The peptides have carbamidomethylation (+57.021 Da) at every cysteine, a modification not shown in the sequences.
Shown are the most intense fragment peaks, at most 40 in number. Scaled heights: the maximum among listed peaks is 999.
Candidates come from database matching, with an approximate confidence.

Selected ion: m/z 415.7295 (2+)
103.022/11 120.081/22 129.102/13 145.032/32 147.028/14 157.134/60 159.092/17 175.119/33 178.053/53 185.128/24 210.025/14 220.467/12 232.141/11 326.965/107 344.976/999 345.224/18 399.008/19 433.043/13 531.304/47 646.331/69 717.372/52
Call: LADWLGR
Conf.: 99%
Chemical formula: C38H59N11O10 | Precursor error: -0.2 ppm | Explained intensity: 20% | Bond coverage: 6 of 6 | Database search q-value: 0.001 | Residues whose order the peaks leave open: none
Peak assignments: y1 at 175.119, y2 at 232.141, y3 at 345.224, y4 at 531.304, y5 at 646.331, y6 at 717.372, b2 at 185.128, a2 at 157.134, imm(W) at 159.092

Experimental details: Proteins were cut into peptides with trypsin. Analysis was carried out on Orbitrap Fusion. The software merged each recognised isotope cluster into one peak at charge 1.